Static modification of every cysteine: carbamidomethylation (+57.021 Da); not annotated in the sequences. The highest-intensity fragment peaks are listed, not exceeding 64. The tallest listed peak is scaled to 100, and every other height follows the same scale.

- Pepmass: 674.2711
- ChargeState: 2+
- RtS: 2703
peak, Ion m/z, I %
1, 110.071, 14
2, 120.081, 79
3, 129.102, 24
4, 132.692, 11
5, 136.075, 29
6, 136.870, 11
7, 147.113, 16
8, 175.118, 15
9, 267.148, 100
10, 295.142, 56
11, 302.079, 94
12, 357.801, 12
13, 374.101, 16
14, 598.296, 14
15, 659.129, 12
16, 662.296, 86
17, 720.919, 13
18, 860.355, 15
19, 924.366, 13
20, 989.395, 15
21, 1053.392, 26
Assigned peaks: y1 +R = 175.118, y5 = 662.296, y7 +DM(+15.99) = 924.366, y8 +E = 1053.392, b2 +FF = 295.142, y7-64 = 860.355, y8-64 = 989.395, a2 = 267.148, immonium F = 120.081
Potential peptides:
1. FFEDM(+15.99)PDQM(+15.99)R | high
Modified residues: oxidation on M5 and oxidation on M9
Elemental formula: C57H82N14O20S2
Error: +0.4 ppm
Intensity explained: 60%
Backbone bonds with an ion: 4 of 9
Measured neutral mass: 1346.528 Da
Stretches of unproven order: D4-M5, P6-M9

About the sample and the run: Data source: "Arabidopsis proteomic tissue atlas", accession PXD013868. The material is from Arabidopsis thaliana. Protein cleavage by trypsin. Spectra were recorded on Q Exactive HF using HCD fragmentation.